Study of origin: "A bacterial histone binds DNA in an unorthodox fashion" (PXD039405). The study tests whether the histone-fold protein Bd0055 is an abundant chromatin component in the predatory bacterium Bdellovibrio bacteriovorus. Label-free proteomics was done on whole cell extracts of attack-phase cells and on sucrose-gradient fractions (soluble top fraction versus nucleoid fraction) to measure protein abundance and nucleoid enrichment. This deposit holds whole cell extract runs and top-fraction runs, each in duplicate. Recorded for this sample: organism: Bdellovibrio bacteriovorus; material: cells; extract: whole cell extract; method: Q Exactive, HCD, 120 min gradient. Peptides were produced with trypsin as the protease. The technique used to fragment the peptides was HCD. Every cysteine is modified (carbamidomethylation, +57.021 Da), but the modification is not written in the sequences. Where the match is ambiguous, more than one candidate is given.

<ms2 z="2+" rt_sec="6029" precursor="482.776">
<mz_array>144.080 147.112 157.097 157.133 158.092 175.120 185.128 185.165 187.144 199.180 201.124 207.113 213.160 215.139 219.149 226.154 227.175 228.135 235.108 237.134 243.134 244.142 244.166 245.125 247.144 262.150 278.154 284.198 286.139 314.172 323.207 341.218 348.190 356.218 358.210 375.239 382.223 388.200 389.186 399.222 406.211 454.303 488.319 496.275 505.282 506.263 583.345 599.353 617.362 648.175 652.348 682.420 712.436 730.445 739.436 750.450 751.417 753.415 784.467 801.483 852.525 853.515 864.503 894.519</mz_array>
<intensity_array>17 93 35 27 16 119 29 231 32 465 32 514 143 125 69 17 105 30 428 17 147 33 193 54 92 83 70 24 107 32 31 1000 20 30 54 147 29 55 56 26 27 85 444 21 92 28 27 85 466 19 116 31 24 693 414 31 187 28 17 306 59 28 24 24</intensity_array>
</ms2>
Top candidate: YALEILSR
Confidence in the match: 0.99
Mods: none; Taxon: Bdellovibrio bacteriovorus; Residues the ladder does not order: none
Peak identities: 175.120 -> y1+, 262.150 -> y2+, 375.239 -> y3+, 488.319 -> y4+, 617.362 -> y5+, 730.445 -> y6+, 801.483 -> y7+, 235.108 -> b2+, 348.190 -> b3+, 158.092 -> y1-NH3+, 244.142 -> y2-H2O+, 245.125 -> y2-NH3+, 358.210 -> y3-NH3+, 599.353 -> y5-H2O+, 712.436 -> y6-H2O+, 207.113 -> a2+, 157.133 -> int AL-CO, 185.128 -> int AL, 201.124 -> int LS, 215.139 -> int LE-CO, 243.134 -> int LE, 314.172 -> int ALE, 356.218 -> int LEI
Likely co-fragmented peptide: LLGVEIPPK/2 at m/z 483.31, with 147.112 -> y1+, 227.175 -> b2+, 244.166 -> y2+, 284.198 -> b3+, 341.218 -> y3+, 454.303 -> y4+, 583.345 -> y5+, 739.436 -> y7+, 852.525 -> y8+